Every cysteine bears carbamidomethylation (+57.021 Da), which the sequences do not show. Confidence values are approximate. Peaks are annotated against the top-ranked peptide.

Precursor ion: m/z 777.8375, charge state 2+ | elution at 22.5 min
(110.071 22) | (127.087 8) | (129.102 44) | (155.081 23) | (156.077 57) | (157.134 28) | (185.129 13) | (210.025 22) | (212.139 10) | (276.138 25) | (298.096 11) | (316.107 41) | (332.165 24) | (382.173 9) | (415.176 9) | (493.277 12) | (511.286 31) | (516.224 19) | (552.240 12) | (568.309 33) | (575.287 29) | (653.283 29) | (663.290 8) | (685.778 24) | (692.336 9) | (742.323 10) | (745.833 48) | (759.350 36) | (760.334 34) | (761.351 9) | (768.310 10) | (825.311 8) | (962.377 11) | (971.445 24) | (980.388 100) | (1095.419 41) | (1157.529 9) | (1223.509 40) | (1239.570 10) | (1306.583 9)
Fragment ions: immonium H (110.071), y1 (156.077), a2 (157.134), b2 (185.129), internal-M(+15.99)K (276.138), y2-H2O (298.096), y2 (316.107), b3 (332.165), y3 (415.176), b5-CH4SO (511.286), y4 (516.224), b5 (575.287), y5 (653.283), y11++ (685.778), y12++ (742.323), y6 (768.310), y8-H2O (962.377), y8 (980.388), y9 (1095.419), y10 (1223.509), b11 (1239.570)
Best candidate: AIM(+15.99)KDPDDHTVCH
Match confidence: 0.99
PTMs: oxidation on M3
Formula: C63H99N19O23S2
Calculated mass: 1553.6603 Da
Precursor mass error: +0.1 ppm
Explained intensity: 61%
Protein match: NADH-cytochrome b5 reductase 3 (CYB5R3, P00387)
Position in protein: 193-205
Organism: Homo sapiens
Neutral mass: 1553.660 Da
Order taken from the database: P6-D7

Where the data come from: Sample source (organism): Homo sapiens. Experimental condition: material: lung tissue; clinical group: lung adenocarcinoma tumor; method: nanoLC-MS/MS, Q Exactive Plus, data-dependent, label-free. Fragmented using HCD.